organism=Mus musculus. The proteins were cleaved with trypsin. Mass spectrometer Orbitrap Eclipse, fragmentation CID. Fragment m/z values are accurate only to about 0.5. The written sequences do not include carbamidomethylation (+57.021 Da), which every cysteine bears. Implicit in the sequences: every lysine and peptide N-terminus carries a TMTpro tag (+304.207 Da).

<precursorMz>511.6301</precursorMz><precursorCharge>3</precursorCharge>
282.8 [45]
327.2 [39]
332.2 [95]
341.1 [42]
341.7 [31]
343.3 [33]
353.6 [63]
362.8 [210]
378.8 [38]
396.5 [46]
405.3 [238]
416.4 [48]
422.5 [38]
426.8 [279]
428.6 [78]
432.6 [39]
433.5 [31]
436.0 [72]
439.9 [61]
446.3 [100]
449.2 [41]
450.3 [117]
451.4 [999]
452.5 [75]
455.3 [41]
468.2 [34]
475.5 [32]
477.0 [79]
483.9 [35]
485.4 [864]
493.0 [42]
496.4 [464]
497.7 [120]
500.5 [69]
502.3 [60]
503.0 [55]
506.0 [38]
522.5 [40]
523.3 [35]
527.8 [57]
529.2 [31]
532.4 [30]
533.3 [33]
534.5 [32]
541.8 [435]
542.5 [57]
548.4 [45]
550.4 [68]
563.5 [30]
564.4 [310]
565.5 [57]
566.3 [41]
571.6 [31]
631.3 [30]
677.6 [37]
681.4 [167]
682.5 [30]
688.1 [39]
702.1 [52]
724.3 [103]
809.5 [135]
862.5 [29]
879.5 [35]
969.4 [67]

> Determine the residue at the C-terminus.
Residue: lysine (K).

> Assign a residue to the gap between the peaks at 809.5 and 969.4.
Spacing 159.9 -> cysteine (C) with carbamidomethylation, residue mass 160.0.

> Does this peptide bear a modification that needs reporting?
No, there is none to report.

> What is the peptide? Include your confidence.
QTFQCLK (confidence 0.99)

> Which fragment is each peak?
362.8 (y3²⁺) | 405.3 (a1 or b4²⁺) | 426.8 (y4²⁺) | 451.4 (y1) | 452.5 (y1 isotope) | 485.4 (b5²⁺) | 541.8 (b6²⁺) | 564.4 (y2) | 565.5 (y2 isotope) | 681.4 (b3) | 682.5 (b3 isotope) | 724.3 (y3) | 809.5 (b4) | 969.4 (b5)

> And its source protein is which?
Leucine--tRNA ligase, cytoplasmic (Lars1, Q8BMJ2), residues 544 to 550.

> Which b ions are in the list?
b3, b4, b5 and b6.

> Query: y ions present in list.
y1, y2, y3 and y4.

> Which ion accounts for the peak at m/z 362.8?
m/z 362.8 is identified as y3²⁺, representing the last 3 residues (CLK), charge 2+.